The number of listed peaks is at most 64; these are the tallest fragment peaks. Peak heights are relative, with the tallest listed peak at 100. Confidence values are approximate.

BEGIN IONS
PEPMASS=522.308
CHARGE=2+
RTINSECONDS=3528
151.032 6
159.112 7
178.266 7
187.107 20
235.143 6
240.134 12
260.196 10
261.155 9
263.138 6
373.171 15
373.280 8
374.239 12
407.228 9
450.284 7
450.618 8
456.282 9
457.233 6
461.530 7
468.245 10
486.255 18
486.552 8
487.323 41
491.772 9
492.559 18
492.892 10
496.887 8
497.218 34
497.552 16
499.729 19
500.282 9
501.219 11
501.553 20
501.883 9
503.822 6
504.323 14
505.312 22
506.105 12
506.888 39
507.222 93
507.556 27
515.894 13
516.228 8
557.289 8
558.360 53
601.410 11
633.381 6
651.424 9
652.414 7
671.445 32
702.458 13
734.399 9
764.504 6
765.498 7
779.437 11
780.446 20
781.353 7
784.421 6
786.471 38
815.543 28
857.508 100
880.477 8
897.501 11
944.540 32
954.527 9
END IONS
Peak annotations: y2+ +LK at 260.20; y3+ +L at 373.28; y4+ +N at 487.32; y5+ +A at 558.36; y6+ +L at 671.45; y7+ +D at 786.47; y8+ +A at 857.51; y9+ +S at 944.54; b2+ +VS at 187.11; b4+ +AD at 373.17; b5+ +L at 486.26; b6+ +A at 557.29; b8+ +NL at 784.42; b9+ +L at 897.50; b3-H2O+ at 240.13; b5-H2O+ at 468.25; b9-NH3+ at 880.48; a2+ at 159.11
Candidate: VSADLANLLK, 99%
Modified residues: none
Elemental formula: C46H82N12O15
Explained intensity: 40%
Bonds covered: 9 of 9
Stretches of unproven order: none

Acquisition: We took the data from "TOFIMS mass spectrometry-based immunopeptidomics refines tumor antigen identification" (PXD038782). The sample was taken from Homo sapiens. Protease treatment was omitted before the peptides were measured. Fragmentation mode: CID.